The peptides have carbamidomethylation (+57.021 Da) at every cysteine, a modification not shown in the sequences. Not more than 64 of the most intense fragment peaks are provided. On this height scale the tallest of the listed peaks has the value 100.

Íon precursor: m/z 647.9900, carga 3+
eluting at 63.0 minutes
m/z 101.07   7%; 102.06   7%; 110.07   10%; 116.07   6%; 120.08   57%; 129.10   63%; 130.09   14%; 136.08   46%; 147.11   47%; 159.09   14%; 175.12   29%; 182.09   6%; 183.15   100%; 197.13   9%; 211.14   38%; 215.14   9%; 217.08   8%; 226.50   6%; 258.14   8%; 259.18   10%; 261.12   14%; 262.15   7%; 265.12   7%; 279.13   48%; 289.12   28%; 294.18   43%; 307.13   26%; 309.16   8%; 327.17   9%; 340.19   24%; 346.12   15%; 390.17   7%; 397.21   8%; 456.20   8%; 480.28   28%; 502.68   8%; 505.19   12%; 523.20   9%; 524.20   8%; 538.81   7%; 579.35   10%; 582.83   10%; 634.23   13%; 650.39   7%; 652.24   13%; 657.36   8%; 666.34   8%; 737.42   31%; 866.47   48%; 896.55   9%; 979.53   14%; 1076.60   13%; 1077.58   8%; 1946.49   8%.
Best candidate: [+42.0106]-TYTDELTPIESAVSVFK - strong
Theoretical neutral mass: 1940.9619 Da | Matched intensity: 80% | Organism: Homo sapiens | Observed mass: 1940.948 Da
Peak annotations:
internal PI-28	183.15
y1-18	129.10
immonium F	120.08
y8	866.47
a2	279.13
y1	147.11
immonium Y	136.08
y2	294.18
internal PI	211.14
y7	737.42
b2-18	289.12
y4	480.28
b2	307.13
internal PIE	340.19
internal TDE	346.12
y1-17	130.09
y9	979.53
y10	1076.60
b5	652.24
b5-18	634.23
b4-18	505.19
y5	579.35
b4	523.20
internal LT	215.14
y3^2	197.13
internal TD	217.08
internal SAV	258.14
internal YT	265.12
y6	650.39
b3-18	390.17
immonium E	102.06
y10^2	538.81
a1	116.07

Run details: The material is from Homo sapiens. Experimental condition: material: ejaculated spermatozoa. Digestion: trypsin. The fragmentation method was HCD.